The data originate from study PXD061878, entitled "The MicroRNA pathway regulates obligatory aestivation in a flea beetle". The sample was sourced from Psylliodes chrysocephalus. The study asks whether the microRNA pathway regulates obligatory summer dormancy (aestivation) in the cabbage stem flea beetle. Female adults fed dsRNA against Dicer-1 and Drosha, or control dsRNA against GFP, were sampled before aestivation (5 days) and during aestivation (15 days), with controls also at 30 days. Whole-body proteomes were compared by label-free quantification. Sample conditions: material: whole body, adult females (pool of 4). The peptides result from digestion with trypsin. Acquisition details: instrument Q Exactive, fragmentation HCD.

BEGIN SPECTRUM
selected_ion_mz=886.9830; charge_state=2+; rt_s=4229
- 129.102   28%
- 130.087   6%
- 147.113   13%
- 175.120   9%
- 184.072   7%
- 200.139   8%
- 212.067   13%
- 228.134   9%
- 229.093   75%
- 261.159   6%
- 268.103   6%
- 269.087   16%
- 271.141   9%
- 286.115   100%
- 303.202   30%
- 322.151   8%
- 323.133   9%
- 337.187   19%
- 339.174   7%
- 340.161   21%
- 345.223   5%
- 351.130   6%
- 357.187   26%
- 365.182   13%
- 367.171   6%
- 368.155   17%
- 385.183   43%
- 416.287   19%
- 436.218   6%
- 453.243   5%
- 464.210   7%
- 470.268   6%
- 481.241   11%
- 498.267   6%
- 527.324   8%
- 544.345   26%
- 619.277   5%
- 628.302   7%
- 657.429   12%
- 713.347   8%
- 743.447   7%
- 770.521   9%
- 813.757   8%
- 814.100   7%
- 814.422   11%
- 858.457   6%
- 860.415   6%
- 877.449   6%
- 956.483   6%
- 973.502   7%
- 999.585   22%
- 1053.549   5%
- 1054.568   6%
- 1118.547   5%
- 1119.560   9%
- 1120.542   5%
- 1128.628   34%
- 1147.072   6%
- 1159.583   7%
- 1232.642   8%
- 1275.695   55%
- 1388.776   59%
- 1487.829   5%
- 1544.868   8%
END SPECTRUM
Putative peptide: NNGVLFENDLIQIGVK (confidence 0.99)
Molecular formula: C79H129N21O25 | Theoretical neutral mass: 1771.9468 Da | Intensity explained: 69% | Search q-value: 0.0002 | Protein match: AP-2 complex subunit alpha (PSYICH_LOCUS4637, A0A9P0CQT6) | Position in protein: 738-753 | Species: Psylliodes chrysocephalus | Precursor neutral mass: 1771.951 Da
Annotated peaks: y1-H2O 129.102, y1-NH3 130.087, y1 147.113, b2-NH3 212.067, b2 229.093, int(LF) 261.159, b3-H2O 268.103, b3-NH3 269.087, int(NGV) 271.141, b3 286.115, y3 303.202, a4 357.187, b4-H2O 367.171, b4-NH3 368.155, b4 385.183, y4 416.287, b5-NH3 481.241, b5 498.267, y5-NH3 527.324, y5 544.345, y6 657.429, y9 999.585, y10 1128.628, y11 1275.695, y12 1388.776, y14 1544.868